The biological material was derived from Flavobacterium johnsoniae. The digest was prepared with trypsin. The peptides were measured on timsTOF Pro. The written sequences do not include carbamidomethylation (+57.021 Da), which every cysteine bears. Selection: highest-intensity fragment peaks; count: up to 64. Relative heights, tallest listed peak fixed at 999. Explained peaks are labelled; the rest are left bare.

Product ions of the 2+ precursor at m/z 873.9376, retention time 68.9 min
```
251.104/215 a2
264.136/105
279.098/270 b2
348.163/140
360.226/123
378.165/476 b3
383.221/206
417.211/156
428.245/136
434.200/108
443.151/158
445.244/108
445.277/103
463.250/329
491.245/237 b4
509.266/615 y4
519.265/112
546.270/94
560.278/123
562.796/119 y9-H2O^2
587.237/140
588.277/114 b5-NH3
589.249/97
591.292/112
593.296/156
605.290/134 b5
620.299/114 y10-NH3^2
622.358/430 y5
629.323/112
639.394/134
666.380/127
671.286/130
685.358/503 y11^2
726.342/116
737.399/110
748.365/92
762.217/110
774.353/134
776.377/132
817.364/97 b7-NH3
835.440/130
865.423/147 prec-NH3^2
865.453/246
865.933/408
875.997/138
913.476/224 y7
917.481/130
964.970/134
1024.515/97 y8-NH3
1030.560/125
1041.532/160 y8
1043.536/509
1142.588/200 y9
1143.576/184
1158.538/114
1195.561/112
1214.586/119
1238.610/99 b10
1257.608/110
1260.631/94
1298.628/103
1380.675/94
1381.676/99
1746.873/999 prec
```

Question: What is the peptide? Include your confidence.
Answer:
  YDVLNTQQYLQYAK, probability 99%

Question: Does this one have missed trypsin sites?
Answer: No missed sites.

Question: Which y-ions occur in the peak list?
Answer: y4, y5, y7, y8, y9 and y11.